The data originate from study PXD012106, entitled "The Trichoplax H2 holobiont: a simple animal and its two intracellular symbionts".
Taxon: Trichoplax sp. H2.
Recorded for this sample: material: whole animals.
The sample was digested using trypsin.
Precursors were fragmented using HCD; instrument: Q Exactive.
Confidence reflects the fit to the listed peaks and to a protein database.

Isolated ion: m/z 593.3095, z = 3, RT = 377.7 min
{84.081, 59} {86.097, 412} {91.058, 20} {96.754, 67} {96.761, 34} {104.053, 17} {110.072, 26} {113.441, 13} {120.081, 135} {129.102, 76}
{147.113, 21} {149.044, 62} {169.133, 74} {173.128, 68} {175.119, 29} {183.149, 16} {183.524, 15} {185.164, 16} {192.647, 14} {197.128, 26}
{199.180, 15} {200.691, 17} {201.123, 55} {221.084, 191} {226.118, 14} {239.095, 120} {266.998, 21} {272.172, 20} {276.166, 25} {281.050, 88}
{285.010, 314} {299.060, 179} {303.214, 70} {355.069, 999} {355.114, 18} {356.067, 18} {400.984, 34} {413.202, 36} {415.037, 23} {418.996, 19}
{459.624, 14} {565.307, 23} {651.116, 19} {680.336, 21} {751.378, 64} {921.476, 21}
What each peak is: y1 = 175.12, y2 = 303.21, y4 = 565.31, y5 = 680.34, y6 = 751.38, y8 = 921.48, b2 = 201.12, a2 = 173.13, int PVTD = 413.20, immonium K-NH3 = 84.08, immonium L/I = 86.10, immonium M = 104.05, immonium F = 120.08
Sequences that fit:
1) ISPVTDLMAVADFDKR 90%
PTMs: none; Molecular formula: C78H128N20O25S; Theoretical neutral mass: 1776.9080 Da; Mass error: -0.8 ppm; Share of listed intensity explained: 28%; Bonds covered: 7 of 15; From protein: 6-phosphofructokinase (TRIADDRAFT_28803, B3S470); Residues: 731-746; Precursor neutral mass: 1776.907 Da